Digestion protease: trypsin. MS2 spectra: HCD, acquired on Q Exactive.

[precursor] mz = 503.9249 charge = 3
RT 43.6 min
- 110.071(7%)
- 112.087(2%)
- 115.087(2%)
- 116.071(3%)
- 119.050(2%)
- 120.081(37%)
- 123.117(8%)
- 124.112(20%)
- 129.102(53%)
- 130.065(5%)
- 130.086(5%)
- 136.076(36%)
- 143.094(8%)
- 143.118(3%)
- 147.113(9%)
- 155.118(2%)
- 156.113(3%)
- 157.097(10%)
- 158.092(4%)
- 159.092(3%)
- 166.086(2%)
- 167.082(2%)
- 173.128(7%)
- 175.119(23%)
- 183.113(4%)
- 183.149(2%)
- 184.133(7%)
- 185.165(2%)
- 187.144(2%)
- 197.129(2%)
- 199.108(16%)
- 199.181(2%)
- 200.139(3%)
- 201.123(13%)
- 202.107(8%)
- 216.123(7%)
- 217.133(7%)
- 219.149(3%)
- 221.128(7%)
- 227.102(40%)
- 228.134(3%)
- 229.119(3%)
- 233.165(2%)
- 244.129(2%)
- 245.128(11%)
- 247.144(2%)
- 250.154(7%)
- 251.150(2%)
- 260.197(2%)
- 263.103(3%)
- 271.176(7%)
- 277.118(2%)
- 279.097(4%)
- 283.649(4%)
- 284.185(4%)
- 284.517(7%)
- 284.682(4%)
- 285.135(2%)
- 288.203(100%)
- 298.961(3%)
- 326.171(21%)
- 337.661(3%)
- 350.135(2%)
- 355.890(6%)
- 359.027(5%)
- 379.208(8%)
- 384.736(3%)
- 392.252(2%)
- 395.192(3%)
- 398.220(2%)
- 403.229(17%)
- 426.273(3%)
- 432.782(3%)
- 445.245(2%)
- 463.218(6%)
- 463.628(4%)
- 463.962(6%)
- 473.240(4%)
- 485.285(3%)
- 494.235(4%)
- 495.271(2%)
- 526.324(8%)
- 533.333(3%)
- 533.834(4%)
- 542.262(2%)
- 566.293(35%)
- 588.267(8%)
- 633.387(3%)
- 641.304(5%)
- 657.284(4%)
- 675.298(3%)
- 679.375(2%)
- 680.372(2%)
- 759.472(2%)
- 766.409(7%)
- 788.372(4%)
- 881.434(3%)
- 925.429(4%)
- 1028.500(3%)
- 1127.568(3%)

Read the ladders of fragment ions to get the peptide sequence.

Charge 3+ and m/z 503.9249 put the neutral mass of the precursor at 1508.753 Da.

y series read C-terminus first; origin at water plus a proton (19.018):
y1 175.119: +156.101 = R
y2 288.203: +113.084 = L/I
y3 403.229: +115.026 = D
y4 566.293: +163.064 = Y
y5 679.375: +113.082 = L/I
y6 766.409: +87.034 = S
y7 881.434: +115.025 = D
y8 1028.500: +147.066 = F
y9 1127.568: +99.068 = V
Gap between the last y ion and the whole peptide (MH+): 382.19 = a gap that this step does not resolve

Result: <382.19>VFDSLYDLR, incomplete where a mass is shown. L stands for leucine or isoleucine, which have the same mass.

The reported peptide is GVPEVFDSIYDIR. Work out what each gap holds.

382.19 Da is GVPE, whose residues add up to 382.185.
Peptide mass: 1508.751 Da (calculated).

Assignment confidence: 99%
Annotated peaks: 112.087 [imm. R-NH3], 120.081 [imm. F], 129.102 [a2], 136.076 [imm. Y], 157.097 [b2], 158.092 [y1-NH3], 173.128 [internal-SI-CO], 175.119 [y1], 183.113 [internal-SI-H2O], 197.129 [internal-VP], 199.108 [internal-PE-CO], 201.123 [internal-SI], 219.149 [internal-VF-CO], 227.102 [internal-PE], 229.119 [internal-EV], 247.144 [internal-VF], 263.103 [internal-FD], 271.176 [y2-NH3], 279.097 [internal-YD], 283.649 [y4^2+], 288.203 [y2], 326.171 [internal-VPE], 350.135 [internal-FDS], 403.229 [y3], 463.218 [internal-FDSI], 473.240 [internal-PEVF], 566.293 [y4], 588.267 [internal-PEVFD], 675.298 [internal-PEVFDS], 679.375 [y5], 766.409 [y6], 881.434 [y7], 1028.500 [y8], 1127.568 [y9]